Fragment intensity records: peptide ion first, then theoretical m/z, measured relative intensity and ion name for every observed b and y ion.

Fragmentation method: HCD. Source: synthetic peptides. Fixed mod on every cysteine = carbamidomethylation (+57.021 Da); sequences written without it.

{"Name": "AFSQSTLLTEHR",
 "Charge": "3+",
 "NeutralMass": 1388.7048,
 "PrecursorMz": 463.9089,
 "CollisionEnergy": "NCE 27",
 "ms2": [[156.593,2,"y2 2+"],[175.119,18,"y1"],[219.113,45,"b2"],[271.638,9,"y4 2+"],[306.145,6,"b3"],[312.178,34,"y2"],[328.180,9,"y5 2+"],[435.246,5,"y7 2+"],[441.220,32,"y3"],[478.762,25,"y8 2+"],[542.268,100,"y4"],[542.791,6,"y9 2+"],[586.307,78,"y10 2+"],[655.352,68,"y5"],[659.841,6,"y11 2+"],[768.436,23,"y6"],[869.484,23,"y7"],[956.516,50,"y8"]]}

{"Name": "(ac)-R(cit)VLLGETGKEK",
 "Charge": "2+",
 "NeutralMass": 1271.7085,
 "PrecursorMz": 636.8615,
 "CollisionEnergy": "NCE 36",
 "ms2": [[147.113,12,"y1"],[200.103,100,"b1"],[299.171,64,"b2"],[404.250,6,"y3"],[412.255,17,"b3"],[431.237,9,"y8 2+"],[461.272,20,"y4"],[487.779,7,"y9 2+"],[537.314,4,"y10 2+"],[562.320,25,"y5"],[691.362,13,"y6"],[748.384,96,"y7"],[861.468,77,"y8"],[974.552,58,"y9"],[1073.620,40,"y10"]]}

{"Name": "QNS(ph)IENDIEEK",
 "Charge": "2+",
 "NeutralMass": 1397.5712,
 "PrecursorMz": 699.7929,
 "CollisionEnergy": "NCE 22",
 "ms2": [[147.113,13,"y1"],[243.109,17,"b2"],[276.155,30,"y2"],[405.198,36,"y3"],[410.107,7,"b3"],[518.282,20,"y4"],[633.309,21,"y5"],[635.764,4,"y10 2+"],[652.234,7,"b5"],[747.352,55,"y6"],[876.395,100,"y7"],[881.304,7,"b7"],[989.479,16,"y8"],[994.388,4,"b8"],[1156.477,17,"y9"]]}

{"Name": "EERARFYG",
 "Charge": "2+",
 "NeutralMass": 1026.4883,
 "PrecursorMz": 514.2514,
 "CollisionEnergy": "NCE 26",
 "ms2": [[239.103,12,"y2"],[321.670,11,"b5 2+"],[385.209,26,"y6 2+"],[386.171,2,"y3"],[395.204,5,"b6 2+"],[415.194,4,"b3"],[449.730,100,"y7 2+"],[476.735,9,"b7 2+"],[542.272,4,"y4"],[613.309,10,"y5"]]}

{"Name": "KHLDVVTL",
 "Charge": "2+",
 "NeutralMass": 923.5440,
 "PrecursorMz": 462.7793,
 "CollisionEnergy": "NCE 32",
 "ms2": [[132.102,46,"y1"],[233.150,100,"y2"],[247.640,3,"b4 2+"],[266.161,19,"b2"],[297.174,4,"b5 2+"],[346.708,3,"b6 2+"],[379.245,9,"b3"],[397.232,2,"b7 2+"],[494.272,17,"b4"],[593.341,62,"b5"],[692.409,44,"b6"],[793.457,16,"b7"]]}